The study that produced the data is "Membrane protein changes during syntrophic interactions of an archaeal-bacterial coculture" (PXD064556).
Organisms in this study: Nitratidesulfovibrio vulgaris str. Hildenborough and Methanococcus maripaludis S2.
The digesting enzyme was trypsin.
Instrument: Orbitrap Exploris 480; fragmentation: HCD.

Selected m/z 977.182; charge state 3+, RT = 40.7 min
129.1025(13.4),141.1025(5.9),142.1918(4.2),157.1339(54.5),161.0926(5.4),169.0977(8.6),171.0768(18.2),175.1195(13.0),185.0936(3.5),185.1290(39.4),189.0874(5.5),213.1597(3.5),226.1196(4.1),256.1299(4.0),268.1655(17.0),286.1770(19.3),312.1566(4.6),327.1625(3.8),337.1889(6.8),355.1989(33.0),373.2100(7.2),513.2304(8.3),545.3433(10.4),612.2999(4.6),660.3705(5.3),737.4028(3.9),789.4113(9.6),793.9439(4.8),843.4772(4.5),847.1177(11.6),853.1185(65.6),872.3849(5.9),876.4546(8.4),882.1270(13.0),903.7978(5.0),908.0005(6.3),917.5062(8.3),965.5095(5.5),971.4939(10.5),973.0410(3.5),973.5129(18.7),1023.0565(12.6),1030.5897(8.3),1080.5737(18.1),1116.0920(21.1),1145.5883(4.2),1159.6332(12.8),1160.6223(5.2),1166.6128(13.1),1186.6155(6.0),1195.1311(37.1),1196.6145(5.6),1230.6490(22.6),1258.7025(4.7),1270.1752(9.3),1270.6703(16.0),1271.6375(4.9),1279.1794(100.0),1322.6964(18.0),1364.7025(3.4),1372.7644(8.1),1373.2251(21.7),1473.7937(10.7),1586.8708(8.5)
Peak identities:
* 1279.1794 = y23²⁺
* 157.1339 = a2
* 185.1290 = b2
* 1195.1311 = y21²⁺
* 355.1989 = b4-H2O
* 1230.6490 = y22²⁺
* 1373.2251 = y25²⁺
* 1116.0920 = y19²⁺
* 286.1770 = b3
* 973.5129 = y16²⁺
* 171.0768 = int(TS-H2O)
* 1080.5737 = y18²⁺
* 1322.6964 = y24²⁺
* 268.1655 = b3-H2O
* 1270.6703 = y23-NH3²⁺
* 1166.6128 = y20²⁺
* 882.1270 = y24³⁺
* 175.1195 = y1
* 1159.6332 = y9
* 1023.0565 = y17²⁺
* 1473.7937 = y12
* 971.4939 = precursor-NH3³⁺
* 545.3433 = y4
* 789.4113 = y6
* 1270.1752 = y23-H2O²⁺
* 169.0977 = int(PA)
* 1586.8708 = y13
* 917.5062 = y7
* 513.2304 = int(PAGTAD)
* 1030.5897 = y8
* 1372.7644 = y11
* 373.2100 = b4
* 908.0005 = y15²⁺
* 1186.6155 = y21-NH3²⁺
* 141.1025 = int(PA-CO)
* 189.0874 = int(TS)
* 161.0926 = int(TS-CO)
* 660.3705 = y5
* 793.9439 = y13²⁺
* 1258.7025 = y10
* 843.4772 = y14²⁺
* 226.1196 = int(PAG)
* 256.1299 = int(SPA)
* 737.4028 = y12²⁺
* 185.0936 = int(SP)
* 213.1597 = int(VL)
* 1364.7025 = y25-NH3²⁺
Potential peptides:
* AITSPAGTADVMEVLTNVELKEDEIKR (0.99)
Mods: none
Chemical formula: C125H213N33O45S
Explained intensity: 81%
Bond coverage: 23 of 26
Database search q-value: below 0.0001
Protein: AMP phosphorylase (MMP0327, Q6M0E4)
Protein's organism: Methanococcus maripaludis
Residues the ladder does not order: A1-I2, E24-K26